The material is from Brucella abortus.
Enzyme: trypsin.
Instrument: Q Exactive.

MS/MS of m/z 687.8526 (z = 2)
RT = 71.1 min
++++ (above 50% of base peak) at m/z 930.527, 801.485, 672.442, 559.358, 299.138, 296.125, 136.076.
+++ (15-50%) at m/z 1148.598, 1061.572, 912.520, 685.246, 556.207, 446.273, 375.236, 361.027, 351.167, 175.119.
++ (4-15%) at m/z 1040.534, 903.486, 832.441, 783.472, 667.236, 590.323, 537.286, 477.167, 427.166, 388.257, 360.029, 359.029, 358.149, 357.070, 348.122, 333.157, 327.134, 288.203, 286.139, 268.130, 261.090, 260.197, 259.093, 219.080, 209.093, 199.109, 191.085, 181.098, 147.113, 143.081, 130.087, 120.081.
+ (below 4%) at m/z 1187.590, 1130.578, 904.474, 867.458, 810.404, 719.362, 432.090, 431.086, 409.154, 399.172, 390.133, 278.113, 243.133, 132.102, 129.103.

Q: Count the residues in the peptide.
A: Peptide length = 12 residues.

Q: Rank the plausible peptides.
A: EPSMEEILASIR
Assignment confidence: confident, 99%
Other contenders: none

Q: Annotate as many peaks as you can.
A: 175.119 [y(1)], 191.085 [internal-SM-CO], 199.109 [a(2)], 209.093 [b(2)-H2O], 219.080 [internal-SM], 243.133 [internal-EI], 259.093 [internal-EE], 261.090 [internal-ME], 286.139 [a(3)], 288.203 [y(2)], 296.125 [b(3)-H2O], 348.122 [internal-SME], 375.236 [y(3)], 390.133 [internal-MEE], 427.166 [b(4)-H2O], 446.273 [y(4)], 477.167 [internal-SMEE], 556.207 [b(5)-H2O], 559.358 [y(5)], 672.442 [y(6)], 685.246 [b(6)-H2O], 783.472 [y(7)-H2O], 801.485 [y(7)], 912.520 [y(8)-H2O], 930.527 [y(8)], 1061.572 [y(9)], 1148.598 [y(10)]

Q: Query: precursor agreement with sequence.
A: The computed m/z is 687.8503; the error is therefore +3.3 ppm.

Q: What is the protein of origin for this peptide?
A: Pole-organizing protein PopZ (BruAb1_0955, Q57DG7), residues 10 to 21.